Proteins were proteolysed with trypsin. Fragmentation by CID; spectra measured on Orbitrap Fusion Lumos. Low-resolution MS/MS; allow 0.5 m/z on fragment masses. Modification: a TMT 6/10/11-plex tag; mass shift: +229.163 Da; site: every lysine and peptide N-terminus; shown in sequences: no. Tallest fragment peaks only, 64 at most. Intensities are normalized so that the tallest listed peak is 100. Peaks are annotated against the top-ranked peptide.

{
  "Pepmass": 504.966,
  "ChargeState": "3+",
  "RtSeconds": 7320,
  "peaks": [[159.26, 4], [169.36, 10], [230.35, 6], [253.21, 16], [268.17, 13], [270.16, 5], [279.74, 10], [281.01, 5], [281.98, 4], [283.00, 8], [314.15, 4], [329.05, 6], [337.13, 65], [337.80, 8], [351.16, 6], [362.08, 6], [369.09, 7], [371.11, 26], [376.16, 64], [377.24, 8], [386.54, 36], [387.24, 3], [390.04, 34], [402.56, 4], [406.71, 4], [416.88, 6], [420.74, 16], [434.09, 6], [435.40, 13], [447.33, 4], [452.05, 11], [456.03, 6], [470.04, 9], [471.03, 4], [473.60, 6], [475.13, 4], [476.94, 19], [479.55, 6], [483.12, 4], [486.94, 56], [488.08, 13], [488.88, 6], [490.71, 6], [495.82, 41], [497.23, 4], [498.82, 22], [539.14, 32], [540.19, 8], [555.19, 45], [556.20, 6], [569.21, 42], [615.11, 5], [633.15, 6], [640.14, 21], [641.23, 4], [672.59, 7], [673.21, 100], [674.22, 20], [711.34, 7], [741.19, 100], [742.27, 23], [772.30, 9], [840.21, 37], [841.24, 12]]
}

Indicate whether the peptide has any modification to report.
Yes. To be listed: oxidation on M2.

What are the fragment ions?
  376.16 y1
  447.33 y2
  673.21 y4
  337.13 y4++
  452.05 y6++
  486.94 y7++
  840.21 b5
  420.74 b5++
  476.94 b6++
  569.21 b8++
  498.82 precursor-H2O+++
  377.24 y1 iso1
  674.22 y4 iso1
  841.24 b5 iso1

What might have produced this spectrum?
{"YM[+15.9949]ATQLLAK": "probable"}

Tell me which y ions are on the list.
y1, y2, y4, y6 and y7.

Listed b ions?
b5, b6 and b8.

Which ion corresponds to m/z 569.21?
That's b8++ at m/z 569.21, in other words the first 8 residues (YMATQLLA), charge 2+.